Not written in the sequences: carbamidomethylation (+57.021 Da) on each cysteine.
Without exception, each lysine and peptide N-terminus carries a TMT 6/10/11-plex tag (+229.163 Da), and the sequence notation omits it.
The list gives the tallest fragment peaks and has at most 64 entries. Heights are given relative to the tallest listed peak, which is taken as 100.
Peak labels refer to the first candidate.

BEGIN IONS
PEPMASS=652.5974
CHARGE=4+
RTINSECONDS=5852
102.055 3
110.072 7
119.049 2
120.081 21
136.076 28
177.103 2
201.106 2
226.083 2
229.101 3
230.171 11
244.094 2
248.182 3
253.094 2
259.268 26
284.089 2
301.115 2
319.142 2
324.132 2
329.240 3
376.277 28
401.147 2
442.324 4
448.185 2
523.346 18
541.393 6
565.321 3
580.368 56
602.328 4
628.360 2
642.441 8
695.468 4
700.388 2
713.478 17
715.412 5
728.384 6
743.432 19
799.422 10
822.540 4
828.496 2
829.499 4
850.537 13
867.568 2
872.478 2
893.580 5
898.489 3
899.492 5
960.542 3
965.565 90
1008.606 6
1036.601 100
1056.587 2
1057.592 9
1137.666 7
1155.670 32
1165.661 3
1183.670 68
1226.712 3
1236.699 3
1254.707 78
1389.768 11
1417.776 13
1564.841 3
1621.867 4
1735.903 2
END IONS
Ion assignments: 376.277: y1 | 523.346: y2 | 580.368: y3 | 743.432: y4 | 872.478: y5 | 329.240: b1 | 442.324: b2 | 541.393: b3 | 642.441: b4 | 713.478: b5 | 850.537: b6 | 965.565: b7 | 1036.601: b8 | 1183.670: b9 | 1254.707: b10 | 1417.776: b11 | 1564.841: b12 | 1621.867: b13 | 1735.903: b14 | 695.468: b5-H2O | 1165.661: b9-H2O | 1236.699: b10-H2O | 700.388: b11-H2O++ | 822.540: a6 | 1008.606: a8 | 1155.670: a9 | 1226.712: a10 | 226.083: internal NE-H2O | 244.094: internal NE | 253.094: internal HD | 301.115: internal GNE | 319.142: internal FGN | 324.132: internal AHD | 448.185: internal FGNE | 102.055: Imm-E | 110.072: Imm-H | 120.081: Imm-F | 136.076: Imm-Y | 230.171: whole tag
Sequence: VLVTAHDAFAYFGNEYGFK (0.99)
Molecular formula: C119[13C]8H181N25[15N]2O32; Calculated monoisotopic mass: 2606.3575 Da; Precursor error: +1.1 ppm; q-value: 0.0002; Protein: Manganese-binding lipoprotein MntA (mntA, O34385); Organism: Bacillus subtilis; Neutral mass: 2606.360 Da

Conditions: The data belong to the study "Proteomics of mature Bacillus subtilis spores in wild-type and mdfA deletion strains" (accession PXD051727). Source organism: Bacillus subtilis PY79. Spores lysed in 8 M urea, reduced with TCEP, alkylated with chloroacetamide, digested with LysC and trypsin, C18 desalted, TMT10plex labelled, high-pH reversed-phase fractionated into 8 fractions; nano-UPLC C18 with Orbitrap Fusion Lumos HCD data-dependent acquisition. Sample conditions: strain: PY79; material: mature spores; extract: high pH reversed-phase peptide fraction; fraction: 7. Peptides were produced with trypsin as the protease.